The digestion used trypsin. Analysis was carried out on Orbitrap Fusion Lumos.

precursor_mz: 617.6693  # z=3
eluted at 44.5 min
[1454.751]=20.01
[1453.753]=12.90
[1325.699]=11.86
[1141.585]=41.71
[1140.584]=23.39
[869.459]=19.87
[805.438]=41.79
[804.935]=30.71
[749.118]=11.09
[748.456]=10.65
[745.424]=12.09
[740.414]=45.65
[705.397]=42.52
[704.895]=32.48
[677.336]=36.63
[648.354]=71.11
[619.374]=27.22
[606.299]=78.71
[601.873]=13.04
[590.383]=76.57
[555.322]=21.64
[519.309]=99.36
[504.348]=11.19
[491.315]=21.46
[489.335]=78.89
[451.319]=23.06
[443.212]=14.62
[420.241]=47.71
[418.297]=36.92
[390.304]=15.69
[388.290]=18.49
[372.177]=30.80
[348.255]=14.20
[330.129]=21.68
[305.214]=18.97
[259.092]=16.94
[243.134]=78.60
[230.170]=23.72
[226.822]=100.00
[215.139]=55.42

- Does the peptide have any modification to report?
  Yes - a TMTpro tag on K8.

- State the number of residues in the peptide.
  It contains 14 residues.

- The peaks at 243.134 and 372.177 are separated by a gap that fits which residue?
  The peaks are 129.043 apart, matching glutamate (E) with residue mass 129.043.

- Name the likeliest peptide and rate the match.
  {"IEEALGEK[+304.2071]APYNGR": "99%"}

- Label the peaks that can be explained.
  215.139: a2, 243.134: b2, 305.214: cleaved tag, 330.129: internal EEA, 372.177: b3, 443.212: b4, 555.322: y7^2+, 606.299: y5, 619.374: internal GEK[+304.2071], 648.354: y9^2+, 677.336: y6, 704.895: y10^2+, 705.397: y10^2+ iso1, 740.414: y11^2+, 804.935: y12^2+, 805.438: y12^2+ iso1, 869.459: y13^2+

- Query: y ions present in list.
  y5, y6, y7, y9, y10, y11, y12 and y13.

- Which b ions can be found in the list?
  b2, b3 and b4.

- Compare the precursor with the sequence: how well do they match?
  Taking 617.6692 as the calculated m/z, the error equals +0.1 ppm.